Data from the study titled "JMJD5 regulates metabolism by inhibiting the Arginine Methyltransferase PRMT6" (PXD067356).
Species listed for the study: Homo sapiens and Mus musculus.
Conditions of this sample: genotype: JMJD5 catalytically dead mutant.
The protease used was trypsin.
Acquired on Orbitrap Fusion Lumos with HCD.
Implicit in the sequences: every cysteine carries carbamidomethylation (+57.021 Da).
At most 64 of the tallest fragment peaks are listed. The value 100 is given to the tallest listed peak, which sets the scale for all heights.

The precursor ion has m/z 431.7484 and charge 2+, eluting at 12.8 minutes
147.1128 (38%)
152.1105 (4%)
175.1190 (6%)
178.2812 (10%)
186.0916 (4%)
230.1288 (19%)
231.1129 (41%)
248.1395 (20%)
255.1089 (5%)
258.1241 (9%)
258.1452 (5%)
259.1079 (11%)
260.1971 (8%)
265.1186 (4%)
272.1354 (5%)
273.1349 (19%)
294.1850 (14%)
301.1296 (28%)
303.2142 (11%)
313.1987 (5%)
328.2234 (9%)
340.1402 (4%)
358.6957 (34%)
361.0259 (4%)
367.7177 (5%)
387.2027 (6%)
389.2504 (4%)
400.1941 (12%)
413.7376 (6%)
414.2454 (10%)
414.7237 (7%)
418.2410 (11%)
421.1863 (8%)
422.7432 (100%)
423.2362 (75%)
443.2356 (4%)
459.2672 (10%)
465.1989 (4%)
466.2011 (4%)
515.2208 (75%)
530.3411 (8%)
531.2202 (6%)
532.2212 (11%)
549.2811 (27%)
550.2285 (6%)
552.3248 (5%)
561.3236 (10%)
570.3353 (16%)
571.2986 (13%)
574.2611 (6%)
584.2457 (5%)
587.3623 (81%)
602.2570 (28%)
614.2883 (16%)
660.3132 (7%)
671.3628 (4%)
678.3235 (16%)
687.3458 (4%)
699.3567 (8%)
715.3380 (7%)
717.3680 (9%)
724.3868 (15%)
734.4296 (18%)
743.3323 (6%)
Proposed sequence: QFGVRQK
Estimated confidence: fairly high, 95%
PTMs: none
Intensity explained: 47%
Bonds covered: 4 of 6
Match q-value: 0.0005
Order not shown by the fragments: V4-Q6
Matched peaks:
precursor-H2O^2 422.74
y5 587.36
precursor-NH3^2 423.24
y1 147.11
b6^2 358.70
a2 248.14
y6 734.43
y5-NH3 570.34
y5^2 294.19
b5-NH3 571.30
b2-NH3 259.11
y3-NH3 414.25
b2-H2O 258.12
b6-NH3 699.36
y4 530.34
internal-GVR 313.20
y2-NH3 258.15
y6^2 367.72
Probably co-isolated: DRAGDVEMDRK (3+), giving b2 272.14, y2 303.21, b4 400.19, y3 418.24, b5 515.22, y4 549.28, b6 614.29, y5 678.32, b7 743.33